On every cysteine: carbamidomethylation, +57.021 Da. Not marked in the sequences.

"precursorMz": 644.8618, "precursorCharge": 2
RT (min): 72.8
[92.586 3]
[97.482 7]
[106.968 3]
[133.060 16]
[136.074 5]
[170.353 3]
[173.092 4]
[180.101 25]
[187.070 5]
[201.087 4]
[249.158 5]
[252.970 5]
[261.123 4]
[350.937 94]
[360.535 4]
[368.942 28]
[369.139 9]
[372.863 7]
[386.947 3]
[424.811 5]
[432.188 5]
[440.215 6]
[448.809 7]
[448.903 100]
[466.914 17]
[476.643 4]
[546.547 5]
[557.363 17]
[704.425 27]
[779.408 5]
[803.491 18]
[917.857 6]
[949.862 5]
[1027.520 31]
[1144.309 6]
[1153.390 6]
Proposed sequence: EAADVVFPSLLK (90%)
Monoisotopic mass: 1287.7075 Da | Precursor error: +1.2 ppm | Explained intensity: 16% | Bonds covered: 4 of 11 | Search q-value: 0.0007 | From protein: Eukaryotic translation initiation factor 5B (GSPATT00008921001, A0CNW2) | Measured neutral mass: 1287.709 Da
Assigned peaks: 557.36 y5, 704.43 y6, 803.49 y7, 201.09 b2, 369.14 b4-H2O, 173.09 a2

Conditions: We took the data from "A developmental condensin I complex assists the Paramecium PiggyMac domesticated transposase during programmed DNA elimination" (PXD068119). Organism of origin: Paramecium tetraurelia. Protease: trypsin. Instrument | timsTOF Pro 2.